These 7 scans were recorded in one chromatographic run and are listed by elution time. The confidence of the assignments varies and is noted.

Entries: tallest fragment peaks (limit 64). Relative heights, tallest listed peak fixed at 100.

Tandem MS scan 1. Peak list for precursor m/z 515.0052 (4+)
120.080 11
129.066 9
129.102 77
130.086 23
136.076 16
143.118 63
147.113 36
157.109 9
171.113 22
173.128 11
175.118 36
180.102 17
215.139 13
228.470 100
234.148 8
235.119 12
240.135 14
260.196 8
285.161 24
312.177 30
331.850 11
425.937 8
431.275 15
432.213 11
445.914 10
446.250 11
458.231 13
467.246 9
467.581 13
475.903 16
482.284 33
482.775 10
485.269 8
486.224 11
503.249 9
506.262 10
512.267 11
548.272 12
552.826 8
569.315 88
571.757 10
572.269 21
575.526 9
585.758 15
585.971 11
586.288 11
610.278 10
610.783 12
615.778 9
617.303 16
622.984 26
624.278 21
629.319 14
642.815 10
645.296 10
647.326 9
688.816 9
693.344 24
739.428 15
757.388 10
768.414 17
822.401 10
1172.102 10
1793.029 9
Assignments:
175.118 y1
312.177 y2
482.284 y4
569.315 y5
285.161 y5^2
739.428 y7
624.278 b12^2
157.109 y1-H2O
Ranked matches:
1. REAEKSEDSSGAAGLSGLHR | 90%
Chemical formula: C82H137N29O33; Precursor error: -0.8 ppm; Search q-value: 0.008; Order taken from the database: R1-A12, G14-L15, G17-L18

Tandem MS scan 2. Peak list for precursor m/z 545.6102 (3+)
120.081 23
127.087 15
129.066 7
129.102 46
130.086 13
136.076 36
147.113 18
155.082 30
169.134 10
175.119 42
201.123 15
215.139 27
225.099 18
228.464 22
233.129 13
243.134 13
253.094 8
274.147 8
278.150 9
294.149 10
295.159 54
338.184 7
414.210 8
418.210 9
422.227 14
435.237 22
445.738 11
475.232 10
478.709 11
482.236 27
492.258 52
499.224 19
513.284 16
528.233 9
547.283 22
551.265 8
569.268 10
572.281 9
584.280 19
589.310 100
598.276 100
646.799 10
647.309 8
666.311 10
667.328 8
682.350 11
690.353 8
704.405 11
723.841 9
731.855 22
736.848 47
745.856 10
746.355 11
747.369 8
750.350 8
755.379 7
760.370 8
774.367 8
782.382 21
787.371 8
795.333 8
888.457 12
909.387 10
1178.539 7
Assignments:
175.119 y1
547.283 y5
274.147 y5^2
747.369 y7
888.457 b8
120.081 F immonium
Ranked matches:
1. VLRDGFAEEAPSTSR | 60%

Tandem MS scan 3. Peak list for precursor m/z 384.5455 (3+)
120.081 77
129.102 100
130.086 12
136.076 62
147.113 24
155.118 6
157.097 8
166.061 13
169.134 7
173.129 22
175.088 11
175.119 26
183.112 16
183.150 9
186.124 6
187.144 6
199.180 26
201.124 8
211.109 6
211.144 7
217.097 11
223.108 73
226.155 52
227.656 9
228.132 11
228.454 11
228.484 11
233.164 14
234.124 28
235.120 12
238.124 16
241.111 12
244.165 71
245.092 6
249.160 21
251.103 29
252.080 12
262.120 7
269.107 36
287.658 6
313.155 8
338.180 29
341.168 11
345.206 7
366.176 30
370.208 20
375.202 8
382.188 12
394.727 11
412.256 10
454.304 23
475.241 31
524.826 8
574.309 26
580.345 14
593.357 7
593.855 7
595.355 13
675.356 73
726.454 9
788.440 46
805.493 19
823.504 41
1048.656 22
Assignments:
175.119 y1
338.180 y2
475.241 y3
238.124 y3^2
574.309 y4
287.658 y4^2
675.356 y5
788.440 y6
394.727 y6^2
201.124 b2
183.112 b2-H2O
173.129 a2
136.076 Y immonium
Ranked matches:
1. LSYLTVHYR | 99%
Chemical formula: C54H82N14O14; Precursor error: +1.0 ppm; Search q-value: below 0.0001; Order taken from the database: L1-S2

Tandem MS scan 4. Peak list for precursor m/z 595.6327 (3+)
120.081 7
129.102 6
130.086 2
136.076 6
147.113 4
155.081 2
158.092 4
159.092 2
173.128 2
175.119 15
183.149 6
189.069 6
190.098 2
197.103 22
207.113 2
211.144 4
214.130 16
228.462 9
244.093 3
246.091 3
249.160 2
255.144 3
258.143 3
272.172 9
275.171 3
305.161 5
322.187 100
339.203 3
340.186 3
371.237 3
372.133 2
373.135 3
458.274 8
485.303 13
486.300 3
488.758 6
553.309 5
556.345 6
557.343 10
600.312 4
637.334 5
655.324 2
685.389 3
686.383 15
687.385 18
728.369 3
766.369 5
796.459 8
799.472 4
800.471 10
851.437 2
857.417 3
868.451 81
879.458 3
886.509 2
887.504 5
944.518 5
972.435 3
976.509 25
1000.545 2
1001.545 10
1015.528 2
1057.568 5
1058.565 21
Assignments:
147.113 y1
275.171 y2
485.303 y4
556.345 y5
685.389 y6
600.312 b5
728.369 b6
857.417 b7
972.435 b8
129.102 y1-H2O
130.086 y1-NH3
258.143 y2-NH3
159.092 W immonium
Ranked matches:
1. KGWLDQEDQEAPLQK | 90%
Chemical formula: C78H121N21O27; Precursor error: +1.2 ppm; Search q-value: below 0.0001; Order taken from the database: K1-D5, P12-L13
Another precursor seems to contribute: MGGGSIEVSVPR/2 at m/z 594.81, with y1 175.119, b2 189.069, b3 246.091, y2 272.172, y4 458.274, y5 557.343, y6 686.383, y7 799.472, y10 1000.545, y11 1057.568

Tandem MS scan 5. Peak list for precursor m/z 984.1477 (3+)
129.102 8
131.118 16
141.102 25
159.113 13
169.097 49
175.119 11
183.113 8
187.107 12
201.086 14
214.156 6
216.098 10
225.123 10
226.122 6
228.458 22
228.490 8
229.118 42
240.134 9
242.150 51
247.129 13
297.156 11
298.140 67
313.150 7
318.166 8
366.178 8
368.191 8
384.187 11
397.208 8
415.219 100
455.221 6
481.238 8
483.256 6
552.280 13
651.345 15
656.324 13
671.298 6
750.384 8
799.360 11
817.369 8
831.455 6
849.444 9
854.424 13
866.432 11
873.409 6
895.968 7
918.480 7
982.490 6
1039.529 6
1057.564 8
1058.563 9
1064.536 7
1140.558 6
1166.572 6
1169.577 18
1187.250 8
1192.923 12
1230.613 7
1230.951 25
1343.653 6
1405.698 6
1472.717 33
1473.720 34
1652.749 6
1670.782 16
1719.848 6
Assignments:
247.129 y2
318.166 y3
415.219 y4
187.107 b2
817.369 b10
1343.653 b15
1670.782 b18
229.118 y2-H2O
397.208 y4-H2O
854.424 y9-NH3
1166.572 y13-NH3
169.097 b2-H2O
240.134 b3-H2O
297.156 b4-H2O
368.191 b5-H2O
455.221 b6-H2O
671.298 b8-H2O
799.360 b10-H2O
159.113 a2
216.098 internal-GAS
242.150 internal-AAV
298.140 internal-PAE
313.150 internal-SQP
384.187 internal-SQPA
481.238 internal-PASGPA
656.324 internal-PAKETE
Ranked matches:
1. SVAGASSEGAPAKETEPTPASGPAAVSQPAEV | 60%

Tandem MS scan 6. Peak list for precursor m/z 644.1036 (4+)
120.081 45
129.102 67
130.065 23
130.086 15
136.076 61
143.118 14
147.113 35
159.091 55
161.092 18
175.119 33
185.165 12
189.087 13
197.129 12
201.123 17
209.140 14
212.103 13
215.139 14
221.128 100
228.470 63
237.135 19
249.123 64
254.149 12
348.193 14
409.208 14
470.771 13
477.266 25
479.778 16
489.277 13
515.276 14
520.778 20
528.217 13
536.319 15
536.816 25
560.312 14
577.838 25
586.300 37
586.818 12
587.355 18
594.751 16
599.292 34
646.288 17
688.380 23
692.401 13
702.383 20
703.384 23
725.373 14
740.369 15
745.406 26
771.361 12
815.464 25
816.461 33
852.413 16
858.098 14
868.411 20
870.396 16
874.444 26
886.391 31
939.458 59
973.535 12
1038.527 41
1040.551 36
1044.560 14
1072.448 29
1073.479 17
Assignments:
147.113 y1
688.380 y6
745.406 y7
874.444 y8
973.535 y9
1044.560 y10
586.818 y11^2
237.135 b2
479.778 b9^2
536.319 b10^2
129.102 y1-H2O
130.086 y1-NH3
201.123 y2-NH3
470.771 b9-H2O^2
577.838 b11-H2O^2
692.401 b13-H2O^2
209.140 a2
Ranked matches:
1. HVITLHVSALTQTQAVEGEIDLAK | 90%
Chemical formula: C113H189N31O37; Precursor error: -0.3 ppm; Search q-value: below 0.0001; Order taken from the database: H1-V2, I3-A9, T11-T13, E19-A23

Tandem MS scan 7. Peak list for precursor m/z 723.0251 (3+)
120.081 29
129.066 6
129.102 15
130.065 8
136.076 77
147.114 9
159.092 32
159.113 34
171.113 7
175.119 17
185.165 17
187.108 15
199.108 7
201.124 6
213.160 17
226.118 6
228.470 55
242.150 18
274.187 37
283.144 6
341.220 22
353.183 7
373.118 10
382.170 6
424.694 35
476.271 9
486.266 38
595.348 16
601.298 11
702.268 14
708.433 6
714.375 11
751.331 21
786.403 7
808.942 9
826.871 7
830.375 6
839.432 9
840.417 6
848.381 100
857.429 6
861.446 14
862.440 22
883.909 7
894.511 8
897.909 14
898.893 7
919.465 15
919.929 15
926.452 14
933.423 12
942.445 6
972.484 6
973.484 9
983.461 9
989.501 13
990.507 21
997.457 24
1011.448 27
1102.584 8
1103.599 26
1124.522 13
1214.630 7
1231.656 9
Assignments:
147.114 y1
476.271 y4
751.331 y7
848.381 y8
424.694 y8^2
1011.448 y9
1124.522 y10
187.108 b2
786.403 b8
857.429 b9
129.102 y1-H2O
830.375 y8-H2O
283.144 b3-H2O
839.432 b9-H2O
840.417 b9-NH3
926.452 b10-H2O
159.113 a2
242.150 internal-GLA
373.118 internal-PGCD
136.076 Y immonium
Ranked matches:
1. SVNSLDGLASVLYPGCDTLDK | 90%
Chemical formula: C93H151N23O34S; Precursor error: +0.9 ppm; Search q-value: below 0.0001; Order taken from the database: S1-V2, N3-L8, S10-V11, G15-D17, T18-D20

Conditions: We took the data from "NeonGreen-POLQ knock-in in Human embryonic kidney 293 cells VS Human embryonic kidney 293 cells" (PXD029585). Taxon: Homo sapiens. Pull-down of endogenously NeonGreen-tagged DNA polymerase theta (Polθ) from nuclear extracts of HEK-293T knock-in cells to identify its binding partners, compared with the same beads incubated in extracts of untagged parental HEK cells. The study addresses how Polθ repairs DNA double-strand breaks in mitosis and interacts with homologous recombination proteins; three independent experiments were analysed. Conditions of this sample: strain: HEK-293T; material: nuclear extract; extract: mNeonGreen-Trap immunoprecipitation. The proteins underwent trypsin digestion. Mass spectrometer: Orbitrap Exploris 480. Fragmentation method: HCD.